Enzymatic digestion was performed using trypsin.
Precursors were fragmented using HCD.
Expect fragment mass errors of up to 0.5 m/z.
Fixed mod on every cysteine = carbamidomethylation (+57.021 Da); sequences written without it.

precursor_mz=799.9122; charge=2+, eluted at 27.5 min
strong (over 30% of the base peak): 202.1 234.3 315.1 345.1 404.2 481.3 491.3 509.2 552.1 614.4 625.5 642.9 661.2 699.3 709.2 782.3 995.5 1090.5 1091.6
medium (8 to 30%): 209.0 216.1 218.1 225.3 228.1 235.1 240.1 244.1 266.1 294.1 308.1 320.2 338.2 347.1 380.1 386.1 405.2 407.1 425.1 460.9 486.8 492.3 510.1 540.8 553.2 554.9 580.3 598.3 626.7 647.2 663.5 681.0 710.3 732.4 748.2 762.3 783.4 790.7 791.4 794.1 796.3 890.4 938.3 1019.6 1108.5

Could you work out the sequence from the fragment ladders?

With m/z 799.9122 and charge 2+, the precursor has a neutral mass of 1597.810 Da.

The y ladder begins at 19.018 (water plus a proton) and is read from the C-terminus:
y2 234.3: +215.3 = tentatively K/Q + S, or N + T, order unknown
y3 347.1: +112.8 = L/I
y4 404.2: +57.1 = G
y5 491.3: +87.1 = S
y7 661.2: +169.9 = tentatively A + V, or G + L/I, order unknown
y8 732.4: +71.2 = A
y10 890.4: +158.0 = tentatively A + S, or G + T, order unknown
y11 1019.6: +129.2 = E
y12 1090.5: +70.9 = A
Delta mass, final y ion to intact peptide (MH+): 508.3 = a gap, left open

b ladder, read from the N-terminal end, beginning with a proton (1.007):
b2 202.1: +201.1 = tentatively N + S, order unknown
b3 315.1: +113.0 = L/I
b5 509.2: +194.1 = tentatively G + H, or P + P, order unknown
b6 580.3: +71.1 = A
b7 709.2: +128.9 = E
b8 796.3: +87.1 = S
b10 938.3: +142.0 = perhaps A + A
b11 995.5: +57.2 = G
b12 1108.5: +113.0 = L/I

Across the two ladders, b 796.3 to the complement of y 732.4: 71.1 = A

Reading, N- to C-terminus: <201.1>L<194.1>AESAAGLSGL<215.3> (unresolved stretches are given as masses). Leu and Ile weigh the same, so both are written L.

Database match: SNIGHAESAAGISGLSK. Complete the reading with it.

201.1 Da is SN, whose residues add up to 201.075.
194.1 Da is GH, whose residues add up to 194.080.
215.3 Da is SK, whose residues add up to 215.127.
Peptide mass: 1597.806 Da (calculated).

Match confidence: 99%
Identified fragments: b2 (202.1); y2-H2O (216.1); y2 (234.3); b3 (315.1); y3 (347.1); y4-H2O (386.1); y4 (404.2); y4 iso1 (405.2); y5 (491.3); b5 (509.2); b5 iso1 (510.1); b6 (580.3); y13++ (614.4); y14++ (642.9); y7 (661.2); y15++ (699.3); b7 (709.2); b7 iso1 (710.3); y8 (732.4); b8 (796.3); y10 (890.4); b10 (938.3); b11 (995.5); y11 (1019.6); y12 (1090.5); y12 iso1 (1091.6); b12 (1108.5)